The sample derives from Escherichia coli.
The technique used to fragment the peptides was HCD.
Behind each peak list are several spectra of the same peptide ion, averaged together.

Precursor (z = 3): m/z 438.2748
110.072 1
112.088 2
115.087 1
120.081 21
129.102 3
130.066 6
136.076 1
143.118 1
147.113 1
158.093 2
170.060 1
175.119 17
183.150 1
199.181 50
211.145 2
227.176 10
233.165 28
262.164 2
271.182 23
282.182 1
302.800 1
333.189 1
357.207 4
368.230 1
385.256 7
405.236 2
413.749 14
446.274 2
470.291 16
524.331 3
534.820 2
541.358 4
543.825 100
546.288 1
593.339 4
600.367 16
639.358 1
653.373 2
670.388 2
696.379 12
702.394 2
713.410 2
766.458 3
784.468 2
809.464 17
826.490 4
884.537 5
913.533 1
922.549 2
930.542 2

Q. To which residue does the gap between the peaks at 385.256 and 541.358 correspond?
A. The step is 156.102; arginine (R) has residue mass 156.101 and matches it.

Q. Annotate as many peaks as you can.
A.
175.119: y1 +R
385.256: y3 +PI
541.358: y4 +R
271.182: y4(2+)
713.410: y6 +GD
357.207: y6(2+)
826.490: y7 +L
413.749: y7(2+)
470.291: y8(2+) +I
543.825: y9(2+) +F
600.367: y10(2+) +I
227.176: b2 +LI
158.093: y1-NH3
368.230: y3-NH3
524.331: y4-NH3
639.358: y5-NH3
696.379: y6-NH3
809.464: y7-NH3
405.236: y7-NH3(2+)
922.549: y8-NH3
534.820: y9-H2O(2+)
199.181: a2
183.150: PI-CO internal
211.145: PI internal
112.088: R-NH3 immonium
120.081: F immonium

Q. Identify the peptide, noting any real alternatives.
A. LIFILGDRPIR
Estimated confidence: very high, 99%

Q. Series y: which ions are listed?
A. y1, y3, y4, y6, y7, y8, y9 and y10.

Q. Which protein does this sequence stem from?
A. 3-oxo-tetronate 4-phosphate decarboxylase (otnC, Q46890), residues 190 to 200.

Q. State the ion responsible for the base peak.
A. The peak at m/z 543.825 is y9(2+): the last 9 residues (FILGDRPIR), charge 2+.

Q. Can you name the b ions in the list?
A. b2.